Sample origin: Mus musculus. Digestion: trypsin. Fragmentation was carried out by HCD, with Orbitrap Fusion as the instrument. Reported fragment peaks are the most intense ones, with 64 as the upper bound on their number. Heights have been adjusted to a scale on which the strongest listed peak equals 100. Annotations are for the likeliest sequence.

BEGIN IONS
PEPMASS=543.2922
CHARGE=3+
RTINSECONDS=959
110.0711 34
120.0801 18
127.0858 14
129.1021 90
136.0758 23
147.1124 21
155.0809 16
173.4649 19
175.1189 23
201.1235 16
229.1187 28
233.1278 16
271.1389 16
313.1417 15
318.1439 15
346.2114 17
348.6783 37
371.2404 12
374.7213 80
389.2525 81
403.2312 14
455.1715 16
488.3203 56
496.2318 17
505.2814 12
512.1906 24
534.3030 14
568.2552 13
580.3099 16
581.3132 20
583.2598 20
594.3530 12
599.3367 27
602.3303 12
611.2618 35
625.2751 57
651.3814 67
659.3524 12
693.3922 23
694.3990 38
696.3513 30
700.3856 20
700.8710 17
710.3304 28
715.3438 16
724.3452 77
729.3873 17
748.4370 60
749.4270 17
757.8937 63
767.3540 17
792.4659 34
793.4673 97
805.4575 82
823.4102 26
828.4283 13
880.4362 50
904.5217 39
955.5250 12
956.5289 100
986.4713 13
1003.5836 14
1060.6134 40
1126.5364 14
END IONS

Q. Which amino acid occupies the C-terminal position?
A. Lysine, K.

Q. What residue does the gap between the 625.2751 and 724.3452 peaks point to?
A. The spacing of 99.0701 matches valine (V), whose residue mass is 99.0684.

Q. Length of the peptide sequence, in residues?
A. 14 residues.

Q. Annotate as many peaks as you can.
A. y1 = 147.1124, y2 = 389.2525, y3 = 488.3203, y4 = 651.3814, y5 = 748.4370, y5(2+) = 374.7213, y6 = 805.4575, y6(2+) = 403.2312, y7 = 904.5217, y8 = 1003.5836, y9 = 1060.6134, y10(2+) = 599.3367, y12(2+) = 700.3856, y13(2+) = 757.8937, b2 = 229.1187, b5 = 568.2552, b6 = 625.2751, b6(2+) = 313.1417, b7 = 724.3452, b8 = 823.4102, b9 = 880.4362, y1-H2O = 129.1021, y2-H2O = 371.2404, a2 = 201.1235, a7 = 696.3513, int(GP-CO) = 127.0858, int(GP) = 155.0809, int(GPY) = 318.1439, int(DAMH) = 455.1715, int(PYVK(+114.04)) = 602.3303, immonium H = 110.0711, immonium Y = 136.0758

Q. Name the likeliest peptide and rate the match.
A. IDAMHGVVGPYVK(+114.04)K
Estimated probability: 0.99

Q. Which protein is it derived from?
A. Phosphoglucomutase-1 (Pgm1, Q9D0F9), residues 222 to 235.